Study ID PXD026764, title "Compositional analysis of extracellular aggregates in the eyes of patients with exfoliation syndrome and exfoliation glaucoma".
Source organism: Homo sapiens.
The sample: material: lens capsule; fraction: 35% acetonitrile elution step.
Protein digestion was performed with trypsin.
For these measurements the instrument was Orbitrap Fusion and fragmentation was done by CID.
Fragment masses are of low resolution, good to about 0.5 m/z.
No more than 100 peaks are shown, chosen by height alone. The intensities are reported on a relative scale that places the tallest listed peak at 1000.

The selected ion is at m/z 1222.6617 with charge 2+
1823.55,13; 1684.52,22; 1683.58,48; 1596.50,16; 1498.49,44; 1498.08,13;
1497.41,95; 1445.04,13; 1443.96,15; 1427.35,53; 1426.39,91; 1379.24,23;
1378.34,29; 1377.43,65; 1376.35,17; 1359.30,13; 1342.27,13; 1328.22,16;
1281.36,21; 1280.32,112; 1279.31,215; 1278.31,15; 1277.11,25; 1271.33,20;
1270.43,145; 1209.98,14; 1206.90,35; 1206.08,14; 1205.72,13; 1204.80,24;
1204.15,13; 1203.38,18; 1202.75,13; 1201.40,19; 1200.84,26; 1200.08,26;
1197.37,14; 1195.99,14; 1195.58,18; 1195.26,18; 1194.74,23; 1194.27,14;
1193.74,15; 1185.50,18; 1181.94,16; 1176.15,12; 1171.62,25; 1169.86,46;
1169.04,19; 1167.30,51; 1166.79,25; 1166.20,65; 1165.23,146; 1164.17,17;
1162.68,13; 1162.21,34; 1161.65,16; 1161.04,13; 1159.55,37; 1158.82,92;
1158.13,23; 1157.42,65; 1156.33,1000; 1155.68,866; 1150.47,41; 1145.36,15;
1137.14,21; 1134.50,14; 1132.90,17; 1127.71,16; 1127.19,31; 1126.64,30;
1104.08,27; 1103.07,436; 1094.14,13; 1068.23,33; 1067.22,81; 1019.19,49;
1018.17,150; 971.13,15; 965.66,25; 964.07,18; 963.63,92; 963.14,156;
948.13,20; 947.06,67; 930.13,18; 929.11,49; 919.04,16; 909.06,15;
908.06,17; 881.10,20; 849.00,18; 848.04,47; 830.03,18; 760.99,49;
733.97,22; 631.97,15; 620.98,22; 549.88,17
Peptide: [TMT6plex]-TSTLESVAFPDWFIASSK[TMT6plex]
How sure: 99%
Alternative assignments: none found
Modified residues: a TMT 6/10/11-plex tag on the N-terminus and a TMT 6/10/11-plex tag on K18 | Formula: C108[13C]8H176N22[15N]2O33 | Monoisotopic mass: 2443.3041 Da | Precursor mass error: +2.0 ppm | Share of listed intensity explained: 30% | Protein: Interleukin-36 gamma (IL36G, Q9NZH8) | Observed mass: 2443.309 Da | Order not shown by the fragments: T1-T3, L4-E5, P10-D11, A15-K18
Ions assigned: y4 (620.98); y5 (733.97); y6 (881.10); y7 (1067.22); y9 (1279.31); y10 (1426.39); y11 (1497.41); y13 (1683.58); y15++ (963.14); b5 (760.99); b6 (848.04); b7 (947.06); b8 (1018.17); b9 (1165.23); b11 (1377.43); b7-H2O (929.11); b6 iso1 (849.00); b7-H2O iso1 (930.13); b7 iso1 (948.13); b8 iso1 (1019.19); y7 iso1 (1068.23); b9 iso1 (1166.20); y9 iso1 (1280.32); b11 iso1 (1378.34); y10 iso1 (1427.35); y13 iso1 (1684.52)